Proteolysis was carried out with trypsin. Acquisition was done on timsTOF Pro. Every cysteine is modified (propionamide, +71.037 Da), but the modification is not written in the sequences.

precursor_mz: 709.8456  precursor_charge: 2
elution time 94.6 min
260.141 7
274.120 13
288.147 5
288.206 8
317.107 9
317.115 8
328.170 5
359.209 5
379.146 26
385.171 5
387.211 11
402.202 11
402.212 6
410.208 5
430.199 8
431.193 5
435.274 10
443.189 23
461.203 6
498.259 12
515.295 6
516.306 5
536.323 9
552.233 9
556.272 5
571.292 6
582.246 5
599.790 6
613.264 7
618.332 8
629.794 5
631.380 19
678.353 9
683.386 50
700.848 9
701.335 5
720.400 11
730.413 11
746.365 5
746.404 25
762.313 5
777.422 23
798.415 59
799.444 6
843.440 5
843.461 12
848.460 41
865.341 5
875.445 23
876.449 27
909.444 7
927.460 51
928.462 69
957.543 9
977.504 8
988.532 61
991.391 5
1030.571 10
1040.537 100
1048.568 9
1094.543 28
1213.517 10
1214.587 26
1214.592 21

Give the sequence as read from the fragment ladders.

Precursor at m/z 709.8456 and 2+, hence neutral mass 1417.677 Da.

y ladder, read from the C-terminal end, beginning with water plus a proton (19.018):
y2 288.206: +269.188 = a gap that fits L/I + R (order open)
y3 435.274: +147.068 = F
y4 536.323: +101.049 = T
y5 683.386: +147.063 = F
y6 798.415: +115.029 = D
y7 927.460: +129.045 = E
y8 1040.537: +113.077 = L/I
y9 1214.587: +174.050 = C(+71.04)
The whole peptide (MH+) lies 204.10 above the last y ion, matching a gap that fits F + G (order open)

Combined: (204.10 Da)CLEDFTF(269.188 Da). These steps give only the mass of each gap. Mass does not tell L from I, so L stands for either.

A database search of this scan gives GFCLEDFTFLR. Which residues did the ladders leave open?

The gap of 204.10 is GF, calculated 204.090.
The gap of 269.188 is LR, calculated 269.185.
The peptide's calculated mass is 1417.670 Da.

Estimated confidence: very strong, 99%
Assigned peaks: 1040.537 -> y8 | 798.415 -> y6 | 927.460 -> y7 | 683.386 -> y5 | 379.146 -> b3 | 1214.587 -> y9 | 435.274 -> y3 | 700.848 -> precursor-H2O^2 | 536.323 -> y4 | 288.206 -> y2 | 909.444 -> y7-H2O | 701.335 -> precursor-NH3^2 | 865.341 -> b7-H2O